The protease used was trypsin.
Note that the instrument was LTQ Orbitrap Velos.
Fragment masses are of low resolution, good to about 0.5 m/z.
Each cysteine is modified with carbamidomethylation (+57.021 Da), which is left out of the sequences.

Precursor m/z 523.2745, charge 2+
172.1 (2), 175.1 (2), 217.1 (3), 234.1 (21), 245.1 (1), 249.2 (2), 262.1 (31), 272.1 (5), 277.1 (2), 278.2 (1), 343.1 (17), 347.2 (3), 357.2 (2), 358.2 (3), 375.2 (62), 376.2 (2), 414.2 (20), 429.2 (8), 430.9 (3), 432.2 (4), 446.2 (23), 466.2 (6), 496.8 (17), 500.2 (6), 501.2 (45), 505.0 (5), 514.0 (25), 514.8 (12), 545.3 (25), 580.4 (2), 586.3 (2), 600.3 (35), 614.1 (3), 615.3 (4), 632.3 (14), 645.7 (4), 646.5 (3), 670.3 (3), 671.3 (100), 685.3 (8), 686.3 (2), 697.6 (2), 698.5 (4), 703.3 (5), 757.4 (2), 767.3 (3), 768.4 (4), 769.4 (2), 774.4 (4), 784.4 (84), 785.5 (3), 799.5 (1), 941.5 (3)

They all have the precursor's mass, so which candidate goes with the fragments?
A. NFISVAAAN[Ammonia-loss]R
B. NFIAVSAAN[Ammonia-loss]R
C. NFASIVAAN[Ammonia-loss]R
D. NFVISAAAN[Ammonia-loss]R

B, sequence NFIAVSAAN[Ammonia-loss]R. Number of matched b and y ions: 12 for A, 16 for B, 11 for C and 11 for D.

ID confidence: good, 90%
Explained peaks: 175.1 y1; 234.1 a2; 245.1 b2-NH3; 262.1 b2; 272.1 y2; 343.1 y3; 347.2 a3; 357.2 b3-H2O; 358.2 b3-NH3; 375.2 b3; 376.2 b3 M+1; 414.2 y4; 429.2 b4-NH3; 446.2 b4; 466.2 y9++; 501.2 y5; 514.0 p-H2O++; 545.3 b5; 600.3 y6; 615.3 b6-NH3; 632.3 b6; 671.3 y7; 685.3 b7-H2O; 703.3 b7; 757.4 b8-NH3; 767.3 y8-NH3; 774.4 b8; 784.4 y8; 785.5 y8 M+1